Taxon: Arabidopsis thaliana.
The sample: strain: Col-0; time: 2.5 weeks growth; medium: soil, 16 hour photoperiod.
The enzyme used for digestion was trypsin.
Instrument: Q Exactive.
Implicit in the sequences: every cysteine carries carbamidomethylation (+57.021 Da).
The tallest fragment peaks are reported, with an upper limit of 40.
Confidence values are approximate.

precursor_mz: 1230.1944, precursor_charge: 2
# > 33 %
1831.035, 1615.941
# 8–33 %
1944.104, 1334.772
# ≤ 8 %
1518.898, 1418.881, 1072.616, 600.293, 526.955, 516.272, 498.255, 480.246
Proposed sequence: LDSTVISQPAIYVTSLAAVELLR
How sure: probable
Alternatives: n/a
Formula: C111H187N27O35
Theoretical neutral mass: 2458.3683 Da
Error: +2.4 ppm
Observed mass: 2458.374 Da
Fragment annotation:
b5-H2O	498.255
b5	516.272
y10	1072.616
y12	1334.772
y14	1518.898
y15	1615.941
y17	1831.035
y18	1944.104